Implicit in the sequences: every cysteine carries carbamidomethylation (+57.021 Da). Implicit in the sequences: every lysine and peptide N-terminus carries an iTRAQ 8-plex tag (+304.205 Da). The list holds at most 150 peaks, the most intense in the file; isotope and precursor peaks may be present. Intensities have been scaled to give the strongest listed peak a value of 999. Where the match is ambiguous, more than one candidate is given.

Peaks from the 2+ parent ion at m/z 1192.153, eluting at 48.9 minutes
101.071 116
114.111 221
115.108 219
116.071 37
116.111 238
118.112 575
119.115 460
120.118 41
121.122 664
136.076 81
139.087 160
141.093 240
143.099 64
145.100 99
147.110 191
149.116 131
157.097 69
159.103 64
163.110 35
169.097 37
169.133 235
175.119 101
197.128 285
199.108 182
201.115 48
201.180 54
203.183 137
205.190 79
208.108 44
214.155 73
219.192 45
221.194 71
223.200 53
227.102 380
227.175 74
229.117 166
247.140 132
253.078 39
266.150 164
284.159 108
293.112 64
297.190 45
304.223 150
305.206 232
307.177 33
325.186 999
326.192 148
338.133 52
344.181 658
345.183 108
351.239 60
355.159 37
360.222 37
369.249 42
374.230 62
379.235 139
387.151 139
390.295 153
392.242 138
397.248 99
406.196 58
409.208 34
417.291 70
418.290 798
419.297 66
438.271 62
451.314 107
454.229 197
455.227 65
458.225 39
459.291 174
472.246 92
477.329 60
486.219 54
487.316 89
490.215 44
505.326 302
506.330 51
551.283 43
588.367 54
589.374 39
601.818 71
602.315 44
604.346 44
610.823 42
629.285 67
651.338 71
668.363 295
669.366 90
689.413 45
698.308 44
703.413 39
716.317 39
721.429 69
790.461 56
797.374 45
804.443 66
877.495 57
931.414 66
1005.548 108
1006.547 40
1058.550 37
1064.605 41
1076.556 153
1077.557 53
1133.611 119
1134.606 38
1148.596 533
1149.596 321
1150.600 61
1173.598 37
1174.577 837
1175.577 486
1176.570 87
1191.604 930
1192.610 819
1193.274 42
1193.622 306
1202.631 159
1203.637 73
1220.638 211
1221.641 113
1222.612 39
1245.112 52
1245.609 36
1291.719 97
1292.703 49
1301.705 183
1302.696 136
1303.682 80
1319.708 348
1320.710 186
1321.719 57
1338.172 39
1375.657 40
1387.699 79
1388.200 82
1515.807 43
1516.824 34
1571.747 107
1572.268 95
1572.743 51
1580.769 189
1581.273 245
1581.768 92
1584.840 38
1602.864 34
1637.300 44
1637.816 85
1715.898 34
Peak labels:
m/z 344.181: y3 +PEV
m/z 472.246: y4 +Q
m/z 668.363: y6 +PV
m/z 1064.605: y10
m/z 392.242: b1 +S
m/z 505.326: b2 +L
m/z 689.413: b4 +PS
m/z 790.461: b5 +T
m/z 877.495: b6 +S
m/z 1005.548: b7 +Q
m/z 1133.611: b8 +Q
m/z 1220.638: b9 +S
m/z 1319.708: b10 +V
m/z 1515.807: b12 +PV
m/z 1602.864: b13 +S
m/z 229.117: y2-H2O
m/z 454.229: y4-H2O
m/z 651.338: y6-NH3
m/z 487.316: b2-H2O
m/z 1202.631: b9-H2O
m/z 1301.705: b10-H2O
m/z 1584.840: b13-H2O
m/z 477.329: a2
m/z 1291.719: a10
m/z 266.150: internal SVP-H2O
m/z 284.159: internal SVP
m/z 325.186: internal PVQ
m/z 355.159: internal QPE
m/z 438.271: internal LPVQ
m/z 551.283: internal PVQPE
m/z 629.285: internal PSTSQQ
m/z 101.071: imm Q
m/z 114.111: tag reporter
m/z 115.108: tag reporter
m/z 116.111: tag reporter
m/z 118.112: tag reporter
m/z 119.115: tag reporter
m/z 120.118: tag reporter
m/z 121.122: tag reporter
m/z 326.192: internal PVQ iso1
m/z 345.183: y3 iso1
m/z 506.330: b2 iso1
m/z 669.366: y6 iso1
m/z 1006.547: b7 iso1
m/z 1134.606: b8 iso1
m/z 1203.637: b9-H2O iso1
m/z 1221.641: b9 iso1
m/z 1320.710: b10 iso1
m/z 1321.719: b10 iso2
Candidate sequences:
  SLPSTSQQSVPVSLPVQPEV (99%)
Modifications: only the fixed ones
Molecular formula: C98[13C]7H175N26[15N]O35
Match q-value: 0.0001
Protein match: Uncharacterized protein (C7M84_016195, A0A423SNP5)
Residues: 10-29
Termini: one end was not made by the enzyme
Stretches of unproven order: P3-S4, P11-V12, P15-V16, P18-V20

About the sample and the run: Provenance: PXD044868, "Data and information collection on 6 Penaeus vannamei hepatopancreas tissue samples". Origin (species): Penaeus vannamei. The enzyme used for digestion was trypsin. Acquired on Q Exactive HF.